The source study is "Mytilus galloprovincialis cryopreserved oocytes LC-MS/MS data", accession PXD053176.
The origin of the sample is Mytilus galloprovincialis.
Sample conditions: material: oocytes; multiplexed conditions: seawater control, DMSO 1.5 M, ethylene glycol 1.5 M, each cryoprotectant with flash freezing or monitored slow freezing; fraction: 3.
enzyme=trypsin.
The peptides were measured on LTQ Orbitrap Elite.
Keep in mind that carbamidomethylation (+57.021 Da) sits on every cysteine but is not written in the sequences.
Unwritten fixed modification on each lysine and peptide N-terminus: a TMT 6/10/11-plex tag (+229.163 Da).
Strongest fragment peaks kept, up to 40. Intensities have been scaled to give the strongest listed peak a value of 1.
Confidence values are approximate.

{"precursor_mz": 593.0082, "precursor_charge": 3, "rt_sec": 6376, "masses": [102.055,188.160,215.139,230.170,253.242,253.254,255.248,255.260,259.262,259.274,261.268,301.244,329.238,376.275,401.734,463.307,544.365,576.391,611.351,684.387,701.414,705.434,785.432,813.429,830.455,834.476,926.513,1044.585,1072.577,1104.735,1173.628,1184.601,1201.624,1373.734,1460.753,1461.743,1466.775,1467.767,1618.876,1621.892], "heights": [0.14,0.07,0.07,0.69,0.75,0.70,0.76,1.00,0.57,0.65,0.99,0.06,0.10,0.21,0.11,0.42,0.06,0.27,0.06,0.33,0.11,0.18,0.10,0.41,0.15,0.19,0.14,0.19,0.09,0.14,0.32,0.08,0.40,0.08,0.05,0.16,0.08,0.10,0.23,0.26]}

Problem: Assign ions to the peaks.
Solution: y1 +K (376.275); y2 +S (463.307); y3 +L (576.391); y4 +E (705.434); y5 +E (834.476); b1 +V (329.238); b4 +TRD (701.414); b5 +E (830.455); b7 +LE (1072.577); b8 +E (1201.624); y8-H2O (1173.628); b4-NH3 (684.387); b5-NH3 (813.429); b6-NH3 (926.513); b8-NH3 (1184.601); a1 (301.244); a7 (1044.585); Imm-E (102.055); tag ion (230.170)

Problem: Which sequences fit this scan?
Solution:
- VTRDELEELSK - 99%

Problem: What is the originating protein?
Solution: Hypoxia up-regulated protein 1 (MGAL_10B092176A, A0A8B6D4X4), residues 334 to 344.

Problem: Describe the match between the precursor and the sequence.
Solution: From the calculated m/z, 593.0084, an error of -0.4 ppm follows.

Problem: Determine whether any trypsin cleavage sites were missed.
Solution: 1, on the C-terminal side of R3.

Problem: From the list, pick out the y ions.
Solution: y1, y2, y3, y4 and y5.